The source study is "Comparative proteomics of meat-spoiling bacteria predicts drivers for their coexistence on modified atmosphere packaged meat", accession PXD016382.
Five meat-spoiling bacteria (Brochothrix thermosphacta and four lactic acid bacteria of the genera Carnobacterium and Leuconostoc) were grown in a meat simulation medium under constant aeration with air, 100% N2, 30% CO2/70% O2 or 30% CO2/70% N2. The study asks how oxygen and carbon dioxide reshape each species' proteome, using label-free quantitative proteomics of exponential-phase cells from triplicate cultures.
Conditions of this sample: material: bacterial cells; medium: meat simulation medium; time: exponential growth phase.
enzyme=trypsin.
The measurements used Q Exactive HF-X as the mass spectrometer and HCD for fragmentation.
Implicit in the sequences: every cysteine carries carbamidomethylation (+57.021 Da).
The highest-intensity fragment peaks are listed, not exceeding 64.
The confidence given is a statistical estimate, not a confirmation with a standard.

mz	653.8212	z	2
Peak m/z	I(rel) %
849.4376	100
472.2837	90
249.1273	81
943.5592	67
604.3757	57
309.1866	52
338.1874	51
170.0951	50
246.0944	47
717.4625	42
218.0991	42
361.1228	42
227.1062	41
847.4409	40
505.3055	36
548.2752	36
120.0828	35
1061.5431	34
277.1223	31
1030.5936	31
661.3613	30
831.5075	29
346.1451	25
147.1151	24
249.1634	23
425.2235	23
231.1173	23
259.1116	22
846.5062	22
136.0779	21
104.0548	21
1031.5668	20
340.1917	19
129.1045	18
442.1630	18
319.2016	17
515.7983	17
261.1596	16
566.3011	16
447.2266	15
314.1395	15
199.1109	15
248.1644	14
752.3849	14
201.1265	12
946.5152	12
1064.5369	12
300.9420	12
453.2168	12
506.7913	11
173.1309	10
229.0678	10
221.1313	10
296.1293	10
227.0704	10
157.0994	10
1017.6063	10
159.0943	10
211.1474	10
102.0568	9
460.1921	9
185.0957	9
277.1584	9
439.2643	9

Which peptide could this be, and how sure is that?
NMDVWLTGENK
Est. probability: 99%

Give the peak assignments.
E immonium: 102.06
M immonium: 104.05
y1-H2O: 129.10
y1: 147.12
W immonium: 159.09
a2: 218.10
b2-NH3: 229.07
b2: 246.09
y2: 261.16
b3: 361.12
y4: 447.23
b4: 460.19
y5: 548.28
y6: 661.36
y7: 847.44
y8: 946.52
y9: 1061.54

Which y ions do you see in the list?
y1, y2, y4, y5, y6, y7, y8 and y9.

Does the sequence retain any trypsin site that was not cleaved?
Missed cleavages: none.

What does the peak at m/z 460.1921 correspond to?
The annotation at m/z 460.1921 is b4, which stands for the first 4 residues (NMDV), charge 1+.

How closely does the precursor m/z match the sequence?
We calculate m/z 653.8084, so the error is +19.5 ppm.